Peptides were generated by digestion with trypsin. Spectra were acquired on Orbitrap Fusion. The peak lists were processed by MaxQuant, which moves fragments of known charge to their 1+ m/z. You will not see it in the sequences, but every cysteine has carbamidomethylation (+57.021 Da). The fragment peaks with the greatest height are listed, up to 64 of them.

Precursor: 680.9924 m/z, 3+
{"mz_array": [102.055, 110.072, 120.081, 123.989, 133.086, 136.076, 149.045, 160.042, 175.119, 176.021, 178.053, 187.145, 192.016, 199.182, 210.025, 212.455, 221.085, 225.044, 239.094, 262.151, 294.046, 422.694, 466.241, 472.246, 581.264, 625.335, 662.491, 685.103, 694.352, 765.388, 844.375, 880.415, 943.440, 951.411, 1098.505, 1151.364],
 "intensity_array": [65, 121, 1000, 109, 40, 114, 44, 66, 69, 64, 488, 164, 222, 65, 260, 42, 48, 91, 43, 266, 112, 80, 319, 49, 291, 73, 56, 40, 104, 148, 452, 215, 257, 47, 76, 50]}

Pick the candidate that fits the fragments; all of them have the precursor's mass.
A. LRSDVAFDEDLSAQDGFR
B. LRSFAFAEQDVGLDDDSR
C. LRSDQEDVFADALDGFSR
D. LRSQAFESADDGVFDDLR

C fits best. Matched b and y ions: 2 for A, 2 for B, 11 for C and 1 for D.

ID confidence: confident, 99%
Peaks accounted for:
175.119 → y1
262.151 → y2
466.241 → y4
581.264 → y5
694.352 → y6
765.388 → y7
880.415 → y8
472.246 → b4
844.375 → b7
422.694 → b7^2
943.440 → b8
102.055 → imm E
120.081 → imm F